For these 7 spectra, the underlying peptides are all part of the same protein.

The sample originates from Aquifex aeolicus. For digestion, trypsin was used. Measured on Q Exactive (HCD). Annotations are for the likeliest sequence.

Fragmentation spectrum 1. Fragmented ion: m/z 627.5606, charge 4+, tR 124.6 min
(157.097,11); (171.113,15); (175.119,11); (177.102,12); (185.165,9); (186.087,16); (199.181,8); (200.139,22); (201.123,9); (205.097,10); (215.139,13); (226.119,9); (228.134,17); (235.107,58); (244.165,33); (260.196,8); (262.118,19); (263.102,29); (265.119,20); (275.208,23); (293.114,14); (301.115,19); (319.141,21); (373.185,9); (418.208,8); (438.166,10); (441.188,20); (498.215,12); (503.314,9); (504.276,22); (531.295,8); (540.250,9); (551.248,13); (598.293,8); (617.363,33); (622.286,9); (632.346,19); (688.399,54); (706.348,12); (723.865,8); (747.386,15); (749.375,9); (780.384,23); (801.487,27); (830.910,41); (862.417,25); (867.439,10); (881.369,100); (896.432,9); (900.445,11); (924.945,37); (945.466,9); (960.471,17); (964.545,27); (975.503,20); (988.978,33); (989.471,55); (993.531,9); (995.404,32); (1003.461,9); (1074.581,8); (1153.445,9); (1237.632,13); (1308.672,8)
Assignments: b2 at 157.097, int(GAG) at 186.087, y2 at 275.208, int(GFN) at 319.141, b4 at 418.208, y4 at 503.314, b5 at 531.295, y6 at 747.386, y14^2 at 780.384, y15^2 at 830.910, y7 at 862.417, y16^2 at 896.432, y17^2 at 924.945, y18^2 at 960.471, y8 at 975.503, y19^2 at 988.978, y19^2 iso1 at 989.471, y9 at 1074.581, y10 at 1237.632, y11 at 1308.672
Assignment: VGFNLGAGMTGGHAYVLDDELDKK - confident

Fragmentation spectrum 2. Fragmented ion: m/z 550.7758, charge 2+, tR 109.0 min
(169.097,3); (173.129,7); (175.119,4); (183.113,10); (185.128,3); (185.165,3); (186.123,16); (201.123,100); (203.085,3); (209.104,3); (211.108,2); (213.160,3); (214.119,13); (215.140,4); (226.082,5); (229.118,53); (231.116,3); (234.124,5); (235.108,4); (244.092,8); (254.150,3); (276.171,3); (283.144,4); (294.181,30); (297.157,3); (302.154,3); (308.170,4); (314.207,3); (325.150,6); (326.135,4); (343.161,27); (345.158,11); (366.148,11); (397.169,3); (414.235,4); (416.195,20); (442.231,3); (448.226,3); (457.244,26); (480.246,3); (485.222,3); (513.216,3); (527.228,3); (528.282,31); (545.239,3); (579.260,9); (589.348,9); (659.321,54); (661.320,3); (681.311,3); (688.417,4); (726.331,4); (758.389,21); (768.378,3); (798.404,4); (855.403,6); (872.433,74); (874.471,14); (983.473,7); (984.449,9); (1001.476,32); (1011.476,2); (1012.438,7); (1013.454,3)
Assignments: int(NV-CO) at 186.123, a2 at 201.123, int(MA) at 203.085, b2-H2O at 211.108, int(NV) at 214.119, int(EN-H2O) at 226.082, b2 at 229.118, int(VM) at 231.116, int(AY) at 235.108, int(EN) at 244.092, y2-H2O at 276.171, y2 at 294.181, int(VMA) at 302.154, b3-H2O at 325.150, b3-NH3 at 326.135, b3 at 343.161, int(NVM) at 345.158, int(MAY) at 366.148, a4 at 414.235, int(NVMA) at 416.195, b4 at 442.231, y3 at 457.244, int(MAYF) at 513.216, y4 at 528.282, y5 at 659.321, y6 at 758.389, y7-NH3 at 855.403, y7 at 872.433, y8-H2O at 983.473, y8-NH3 at 984.449, y8 at 1001.476
Assignment: VENVMAYFK - confident

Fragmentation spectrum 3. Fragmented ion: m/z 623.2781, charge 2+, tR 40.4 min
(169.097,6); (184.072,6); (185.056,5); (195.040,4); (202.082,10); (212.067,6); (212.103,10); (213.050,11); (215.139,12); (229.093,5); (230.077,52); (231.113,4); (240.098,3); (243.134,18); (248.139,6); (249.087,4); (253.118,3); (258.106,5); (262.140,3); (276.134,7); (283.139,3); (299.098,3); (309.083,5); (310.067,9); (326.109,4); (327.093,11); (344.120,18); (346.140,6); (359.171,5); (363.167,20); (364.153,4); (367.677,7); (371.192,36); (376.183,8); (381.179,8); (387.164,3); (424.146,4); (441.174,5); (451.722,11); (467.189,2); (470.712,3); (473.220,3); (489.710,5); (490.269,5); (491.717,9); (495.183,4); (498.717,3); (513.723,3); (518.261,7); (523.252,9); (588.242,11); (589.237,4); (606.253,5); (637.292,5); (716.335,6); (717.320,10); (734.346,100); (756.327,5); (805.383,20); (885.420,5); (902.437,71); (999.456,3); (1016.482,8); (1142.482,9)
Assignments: int(PA) at 169.097, a2 at 202.082, b2-H2O at 212.067, int(NP) at 212.103, b2-NH3 at 213.050, b2 at 230.077, y2 at 262.140, int(NPA) at 283.139, b3-H2O at 326.109, b3-NH3 at 327.093, b3 at 344.120, int(PNF) at 359.171, y6^2 at 367.677, y3 at 376.183, b4-NH3 at 424.146, b4 at 441.174, y8^2 at 451.722, b5-NH3 at 495.183, y4 at 523.252, int(PNFND) at 588.242, y5 at 637.292, y6-H2O at 716.335, y6-NH3 at 717.320, y6 at 734.346, y7 at 805.383, y8 at 902.437, y9-NH3 at 999.456, y9 at 1016.482
Assignment: NDNPAPNFNDK - confident

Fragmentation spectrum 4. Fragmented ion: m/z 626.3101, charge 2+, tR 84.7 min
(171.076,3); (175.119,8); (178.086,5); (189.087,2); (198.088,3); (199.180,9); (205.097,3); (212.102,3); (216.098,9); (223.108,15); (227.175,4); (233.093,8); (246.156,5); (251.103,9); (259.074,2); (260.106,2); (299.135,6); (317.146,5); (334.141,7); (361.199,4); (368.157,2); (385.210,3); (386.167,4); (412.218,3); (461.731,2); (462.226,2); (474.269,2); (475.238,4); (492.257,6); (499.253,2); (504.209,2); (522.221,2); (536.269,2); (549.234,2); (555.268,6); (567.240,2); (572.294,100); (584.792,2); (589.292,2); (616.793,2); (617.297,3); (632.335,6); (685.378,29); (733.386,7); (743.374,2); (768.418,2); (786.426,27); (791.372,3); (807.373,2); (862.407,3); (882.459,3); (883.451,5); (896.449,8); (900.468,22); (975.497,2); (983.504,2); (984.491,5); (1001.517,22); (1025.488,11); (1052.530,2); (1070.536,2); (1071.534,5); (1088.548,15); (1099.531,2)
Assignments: int(ST-H2O) at 171.076, y1 at 175.119, int(ST) at 189.087, int(TN-H2O) at 198.088, int(PN) at 212.102, int(TN) at 216.098, a2 at 223.108, b2-H2O at 233.093, b2 at 251.103, int(TNT-H2O) at 299.135, int(TNT) at 317.146, b3-H2O at 334.141, y2 at 361.199, y3 at 475.238, y8-H2O^2 at 492.257, y9-NH3^2 at 536.269, b5-H2O at 549.234, y4-NH3 at 555.268, b5 at 567.240, y4 at 572.294, y5 at 685.378, y6-H2O at 768.418, y6 at 786.426, y7-H2O at 882.459, y7-NH3 at 883.451, y7 at 900.468, y8-H2O at 983.504, y8-NH3 at 984.491, y8 at 1001.517, y9-H2O at 1070.536, y9 at 1088.548
Assignment: YSTNTLPNWR - confident
Probable co-eluting peptide: QM[Oxidation]LAAMDIDAR, 2+, precursor 625.80. Ions: y2 at 246.156, y4 at 474.269, y5 at 589.292, y7 at 791.372, y8 at 862.407, y9 at 975.497

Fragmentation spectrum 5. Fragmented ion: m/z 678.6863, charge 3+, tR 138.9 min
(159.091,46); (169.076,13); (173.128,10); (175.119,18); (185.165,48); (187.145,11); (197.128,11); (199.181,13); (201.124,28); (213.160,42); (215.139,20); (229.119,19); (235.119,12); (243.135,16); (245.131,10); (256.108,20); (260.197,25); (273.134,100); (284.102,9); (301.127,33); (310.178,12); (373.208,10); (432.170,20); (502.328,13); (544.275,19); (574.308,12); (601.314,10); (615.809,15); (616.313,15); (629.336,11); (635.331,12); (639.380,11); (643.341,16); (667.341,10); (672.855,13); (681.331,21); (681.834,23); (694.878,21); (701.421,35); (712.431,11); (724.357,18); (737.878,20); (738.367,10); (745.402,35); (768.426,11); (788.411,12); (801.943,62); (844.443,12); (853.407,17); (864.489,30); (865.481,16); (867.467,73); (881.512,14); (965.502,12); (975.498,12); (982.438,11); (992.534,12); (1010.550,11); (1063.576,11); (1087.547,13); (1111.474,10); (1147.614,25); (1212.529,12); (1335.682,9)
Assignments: imm W at 159.091, y3^2 at 187.145, int(LT-H2O) at 197.128, int(LT) at 215.139, int(EL) at 243.135, int(ML) at 245.131, y2 at 260.197, a2 at 273.134, b2-NH3 at 284.102, b2 at 301.127, b3 at 432.170, y4 at 502.328, y9^2 at 574.308, y10-H2O^2 at 629.336, y5 at 639.380, y11^2 at 694.878, y12^2 at 745.402, y6 at 768.426, y13^2 at 801.943, y7-NH3 at 864.489, y14^2 at 867.467, y7 at 881.512, y8-H2O at 992.534, y8 at 1010.550, y9 at 1147.614
Assignment: NWMLTLQHELEHEILK - confident

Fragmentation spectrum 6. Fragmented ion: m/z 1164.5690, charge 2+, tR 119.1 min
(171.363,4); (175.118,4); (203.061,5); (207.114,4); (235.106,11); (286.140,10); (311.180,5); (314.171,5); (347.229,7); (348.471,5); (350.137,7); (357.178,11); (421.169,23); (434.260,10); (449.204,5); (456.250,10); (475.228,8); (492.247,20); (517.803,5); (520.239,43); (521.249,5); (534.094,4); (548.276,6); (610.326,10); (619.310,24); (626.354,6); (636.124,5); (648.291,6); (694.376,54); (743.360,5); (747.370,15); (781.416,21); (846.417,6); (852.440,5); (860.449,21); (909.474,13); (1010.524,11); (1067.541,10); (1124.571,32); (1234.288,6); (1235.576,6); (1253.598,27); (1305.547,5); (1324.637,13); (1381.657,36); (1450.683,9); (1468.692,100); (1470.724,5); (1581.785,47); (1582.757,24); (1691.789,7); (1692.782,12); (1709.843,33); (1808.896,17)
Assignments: a2 at 207.114, b2 at 235.106, int(ADV) at 286.140, int(DVV) at 314.171, y3 at 347.229, int(YAD) at 350.137, b4 at 421.169, y4 at 434.260, int(YADV) at 449.204, a5 at 492.247, b5 at 520.239, b6 at 619.310, y6 at 694.376, b7 at 747.370, y7 at 781.416, y18-H2O^2 at 846.417, y8 at 852.440, b8 at 860.449, y9 at 909.474, y10 at 1010.524, y11 at 1067.541, y12 at 1124.571, y13-H2O at 1235.576, y13 at 1253.598, y14 at 1324.637, y15 at 1381.657, y16-H2O at 1450.683, y16 at 1468.692, y17 at 1581.785, y18-NH3 at 1692.782, y18 at 1709.843, y19 at 1808.896
Assignment: AYADVVQISGAEGGTGASPYSSIK - confident

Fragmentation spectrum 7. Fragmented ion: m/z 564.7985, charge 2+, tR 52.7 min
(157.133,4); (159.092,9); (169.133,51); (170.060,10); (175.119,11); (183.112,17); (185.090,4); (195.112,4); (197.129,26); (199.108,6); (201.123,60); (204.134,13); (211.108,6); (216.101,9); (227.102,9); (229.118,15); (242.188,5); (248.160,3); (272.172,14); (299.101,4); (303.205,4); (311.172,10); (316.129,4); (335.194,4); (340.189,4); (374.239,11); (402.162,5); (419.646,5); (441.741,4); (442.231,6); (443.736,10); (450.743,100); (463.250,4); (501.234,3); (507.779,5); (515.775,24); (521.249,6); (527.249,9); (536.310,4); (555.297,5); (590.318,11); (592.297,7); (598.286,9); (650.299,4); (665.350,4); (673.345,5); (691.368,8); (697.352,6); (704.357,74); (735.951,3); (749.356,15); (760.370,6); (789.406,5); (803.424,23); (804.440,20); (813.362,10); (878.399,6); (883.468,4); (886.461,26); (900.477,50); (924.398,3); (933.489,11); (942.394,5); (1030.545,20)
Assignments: int(VP-CO) at 169.133, int(VP) at 197.129, a2 at 201.123, y2 at 204.134, b2-H2O at 211.108, b2 at 229.118, y3 at 303.205, int(PVN) at 311.172, y4 at 374.239, int(NTDA) at 402.162, y9-H2O^2 at 441.741, y9-NH3^2 at 442.231, y9^2 at 450.743, int(PVNTD) at 527.249, y6 at 590.318, int(PVNTDA) at 598.286, y7 at 704.357, y8 at 803.424, y9 at 900.477
Assignment: EVPVNTDAVGK - confident

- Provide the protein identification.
  Glutamate synthase [NADPH] large chain (gltB, O67512).

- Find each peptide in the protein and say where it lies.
  EVPVNTDAVGK (110-120), YSTNTLPNWR (207-216), NWMLTLQHELEHEILK (238-253), AYADVVQISGAEGGTGASPYSSIK (1031-1054), VENVMAYFK (1147-1155), NDNPAPNFNDK (1219-1229), VGFNLGAGMTGGHAYVLDDELDKK (1392-1415).

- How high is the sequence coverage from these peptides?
  In residues: 105 of 1493, or 7%.